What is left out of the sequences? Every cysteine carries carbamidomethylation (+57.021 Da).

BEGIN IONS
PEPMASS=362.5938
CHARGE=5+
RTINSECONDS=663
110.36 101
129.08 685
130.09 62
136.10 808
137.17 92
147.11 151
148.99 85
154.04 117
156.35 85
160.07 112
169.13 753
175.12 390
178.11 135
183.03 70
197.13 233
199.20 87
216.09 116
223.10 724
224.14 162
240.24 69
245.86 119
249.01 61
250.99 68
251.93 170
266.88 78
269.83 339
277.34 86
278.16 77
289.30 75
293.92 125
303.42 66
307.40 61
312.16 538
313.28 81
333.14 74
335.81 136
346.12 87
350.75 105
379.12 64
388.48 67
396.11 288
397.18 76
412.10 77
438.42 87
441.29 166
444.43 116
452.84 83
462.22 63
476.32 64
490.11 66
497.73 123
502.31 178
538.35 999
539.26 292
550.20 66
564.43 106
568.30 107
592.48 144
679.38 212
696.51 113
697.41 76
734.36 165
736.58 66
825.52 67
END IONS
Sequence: SYEQRPVSKPVPEHR - 0.99
Elemental formula: C79H125N25O24 | Monoisotopic mass: 1807.9329 Da | Error: -0.2 ppm | Matched intensity: 39% | Backbone bonds with an ion: 6 of 14 | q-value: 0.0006 | Protein match: Uncharacterized protein (TK0001_5205, A0A1P8QK16) | Precursor neutral mass: 1807.933 Da | Order taken from the database: S1-Y2, E3-K9, P10-V11
Peak identities: 175.12 y1, 312.16 y2, 441.29 y3, 269.83 y4^2+, 734.36 y6, 250.99 b2, 564.43 y10-H2O^2+, 490.11 b4-H2O, 223.10 a2, 538.35 y4 or b9^2+, 136.10 imm. Y

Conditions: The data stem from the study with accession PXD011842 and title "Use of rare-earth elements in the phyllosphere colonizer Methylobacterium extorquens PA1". The sample material stems from Methylorubrum extorquens PA1. Conditions of this sample: strain: PA1; material: bacterial cells; setting: in planta (Arabidopsis thaliana phyllosphere). Proteolysis was carried out with trypsin. Instrument: Orbitrap Fusion; fragmentation: HCD. Fragment masses are of low resolution, good to about 0.5 m/z.